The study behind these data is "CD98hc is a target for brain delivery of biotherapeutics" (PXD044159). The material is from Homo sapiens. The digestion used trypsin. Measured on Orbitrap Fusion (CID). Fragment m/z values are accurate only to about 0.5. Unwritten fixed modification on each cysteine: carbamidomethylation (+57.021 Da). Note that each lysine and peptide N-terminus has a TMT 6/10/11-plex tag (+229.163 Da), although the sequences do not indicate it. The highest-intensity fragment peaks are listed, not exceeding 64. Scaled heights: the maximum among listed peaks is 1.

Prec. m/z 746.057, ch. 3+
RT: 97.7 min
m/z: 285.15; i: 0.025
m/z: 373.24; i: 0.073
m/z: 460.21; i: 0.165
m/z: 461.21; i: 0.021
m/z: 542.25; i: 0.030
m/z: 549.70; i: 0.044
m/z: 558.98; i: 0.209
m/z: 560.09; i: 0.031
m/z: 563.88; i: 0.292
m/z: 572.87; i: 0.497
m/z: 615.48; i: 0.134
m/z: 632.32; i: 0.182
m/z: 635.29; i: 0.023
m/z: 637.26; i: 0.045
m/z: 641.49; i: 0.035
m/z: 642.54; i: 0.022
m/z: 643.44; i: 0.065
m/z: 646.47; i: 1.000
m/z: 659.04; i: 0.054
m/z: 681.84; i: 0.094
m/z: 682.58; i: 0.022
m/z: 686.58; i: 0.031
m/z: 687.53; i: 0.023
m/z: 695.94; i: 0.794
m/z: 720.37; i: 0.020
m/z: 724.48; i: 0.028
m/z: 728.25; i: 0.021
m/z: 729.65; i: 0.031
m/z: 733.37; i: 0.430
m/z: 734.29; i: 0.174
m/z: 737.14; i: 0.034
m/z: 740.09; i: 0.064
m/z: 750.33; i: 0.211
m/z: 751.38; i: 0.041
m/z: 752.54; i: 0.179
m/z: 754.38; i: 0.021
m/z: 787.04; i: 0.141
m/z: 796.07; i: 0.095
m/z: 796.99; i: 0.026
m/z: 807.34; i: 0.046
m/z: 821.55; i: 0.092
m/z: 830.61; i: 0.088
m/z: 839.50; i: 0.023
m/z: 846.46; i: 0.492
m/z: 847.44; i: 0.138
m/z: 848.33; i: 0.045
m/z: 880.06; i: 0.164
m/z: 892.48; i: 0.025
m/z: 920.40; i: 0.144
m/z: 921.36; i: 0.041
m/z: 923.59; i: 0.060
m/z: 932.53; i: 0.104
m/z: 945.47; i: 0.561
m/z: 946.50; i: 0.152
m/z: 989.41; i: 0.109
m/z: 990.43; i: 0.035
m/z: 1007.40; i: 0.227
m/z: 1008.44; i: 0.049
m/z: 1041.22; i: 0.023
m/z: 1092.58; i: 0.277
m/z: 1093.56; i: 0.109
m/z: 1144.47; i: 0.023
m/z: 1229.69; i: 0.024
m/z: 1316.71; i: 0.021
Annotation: {"373.24": "y3 +PTR", "460.21": "y4 +S", "733.37": "y7 +SSV", "846.46": "y8 +I", "945.47": "y9 +V", "1092.58": "y10 +F", "1229.69": "y11 +H", "615.48": "y11(2+)", "1316.71": "y12 +S", "659.04": "y12(2+)", "635.29": "b3 +QYN", "750.33": "b4 +D", "807.34": "b5 +G", "920.40": "b6 +L", "1007.40": "b7 +S", "1144.47": "b8 +H", "646.47": "b9(2+) +F", "695.94": "b10(2+) +V", "752.54": "b11(2+) +I", "796.07": "b12(2+) +S", "839.50": "b13(2+) +S", "932.53": "b15(2+) +VS", "542.25": "y5-NH3", "989.41": "b7-H2O", "563.88": "b8-H2O(2+)", "637.26": "b9-H2O(2+)", "787.04": "b12-H2O(2+)", "830.61": "b13-H2O(2+)", "880.06": "b14-H2O(2+)", "892.48": "a6", "572.87": "b8(2+) or y16(3+)", "461.21": "y4 M+1", "734.29": "y7 M+1", "751.38": "b4 M+1", "847.44": "y8 M+1", "921.36": "b6 M+1", "946.50": "y9 M+1", "1008.44": "b7 M+1", "1093.56": "y10 M+1"}
First choice: QYNDGLSHFVISSVSPTR
Confidence: confident
Other possibilities: nothing close
Calculated monoisotopic mass: 2235.1487 Da
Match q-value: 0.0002
Protein: Laminin subunit alpha-4 (LAMA4, Q16363)
Position in protein: 1306-1323
Taxon: Homo sapiens
Residues the ladder does not order: Q1-N3, P16-R18